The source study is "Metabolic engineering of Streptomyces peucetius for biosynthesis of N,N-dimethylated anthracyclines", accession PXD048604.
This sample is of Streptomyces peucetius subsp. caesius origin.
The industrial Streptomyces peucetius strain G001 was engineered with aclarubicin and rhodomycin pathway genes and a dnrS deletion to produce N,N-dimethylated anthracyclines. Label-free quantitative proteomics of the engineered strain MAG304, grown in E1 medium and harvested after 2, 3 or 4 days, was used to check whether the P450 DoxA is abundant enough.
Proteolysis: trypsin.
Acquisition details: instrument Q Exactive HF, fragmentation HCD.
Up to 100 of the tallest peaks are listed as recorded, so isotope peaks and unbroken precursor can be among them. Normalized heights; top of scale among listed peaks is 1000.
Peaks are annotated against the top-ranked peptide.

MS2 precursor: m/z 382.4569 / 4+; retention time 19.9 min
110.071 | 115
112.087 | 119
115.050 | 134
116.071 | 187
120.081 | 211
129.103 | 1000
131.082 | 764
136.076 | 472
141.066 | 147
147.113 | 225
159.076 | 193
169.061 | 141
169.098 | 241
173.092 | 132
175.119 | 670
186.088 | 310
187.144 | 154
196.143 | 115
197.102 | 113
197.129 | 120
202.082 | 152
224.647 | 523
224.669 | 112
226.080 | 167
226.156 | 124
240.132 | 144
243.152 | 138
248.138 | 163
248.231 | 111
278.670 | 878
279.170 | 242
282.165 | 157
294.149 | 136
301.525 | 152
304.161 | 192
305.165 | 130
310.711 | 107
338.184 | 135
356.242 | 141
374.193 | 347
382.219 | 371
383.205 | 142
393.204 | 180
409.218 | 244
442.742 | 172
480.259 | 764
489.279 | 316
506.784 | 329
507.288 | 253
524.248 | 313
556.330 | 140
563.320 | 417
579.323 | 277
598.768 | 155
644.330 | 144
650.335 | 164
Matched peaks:
y1	175.119
y4++	243.152
y5	556.330
y5++	278.670
y7++	393.204
y8++	442.742
y9++	506.784
y10++	563.320
b2	159.076
b2-H2O	141.066
a2	131.082
int(APGR)	382.219
immonium R-NH3	112.087
y5++ isotope	279.170
y9++ isotope	507.288
Peptide call: SAENIKVNDAPGRR (confidence 0.99)
PTMs: none | Calculated mass: 1525.7961 Da | Share of listed intensity explained: 35% | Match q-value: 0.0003 | Neutral mass: 1525.798 Da